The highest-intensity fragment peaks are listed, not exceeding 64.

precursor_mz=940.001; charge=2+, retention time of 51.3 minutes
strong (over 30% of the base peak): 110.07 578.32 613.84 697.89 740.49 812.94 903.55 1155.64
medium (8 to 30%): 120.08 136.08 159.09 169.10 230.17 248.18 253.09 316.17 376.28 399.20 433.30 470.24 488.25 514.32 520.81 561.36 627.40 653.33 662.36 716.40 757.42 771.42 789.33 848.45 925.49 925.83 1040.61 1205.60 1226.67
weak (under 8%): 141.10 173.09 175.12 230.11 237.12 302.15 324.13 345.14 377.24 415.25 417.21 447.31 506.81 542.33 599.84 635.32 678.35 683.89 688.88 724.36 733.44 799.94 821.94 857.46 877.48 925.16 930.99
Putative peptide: [TMT6plex]-GQVLLYHDAPAFTAF, near certain
Mods: a TMT 6/10/11-plex tag on the N-terminus | Formula: C87[13C]4H132N19[15N]O23 | Theoretical neutral mass: 1877.9879 Da | Intensity explained: 74% | Bonds covered: 13 of 14
Ion assignments: 237.12 [y2]; 653.33 [y6]; 724.36 [y7]; 415.25 [b2]; 514.32 [b3]; 627.40 [b4]; 740.49 [b5]; 903.55 [b6]; 1040.61 [b7]; 520.81 [b7^2]; 1155.64 [b8]; 578.32 [b8^2]; 1226.67 [b9]; 613.84 [b9^2]; 662.36 [b10^2]; 697.89 [b11^2]; 771.42 [b12^2]; 821.94 [b13^2]; 857.46 [b14^2]; 635.32 [y6-18]; 688.88 [b11-18^2]; 812.94 [b13-18^2]; 848.45 [b14-18^2]; 930.99 [parent-18^2]; 141.10 [internal AP-28]; 169.10 [internal AP]; 173.09 [internal TA]; 253.09 [internal HD]; 316.17 [internal PAF]; 324.13 [internal HDA]; 417.21 [internal PAFT]; 488.25 [internal PAFTA]; 110.07 [Imm-H]; 120.08 [Imm-F]; 136.08 [Imm-Y]; 230.17 [whole tag]

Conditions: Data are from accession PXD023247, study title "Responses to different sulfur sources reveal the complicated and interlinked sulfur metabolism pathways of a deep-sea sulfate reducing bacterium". This one is from Oceanidesulfovibrio marinus. Conditions of this sample: run type: fraction series; strain: CS1; material: cells. Proteins were proteolysed with trypsin. How were the spectra acquired? On Q Exactive Plus, using HCD.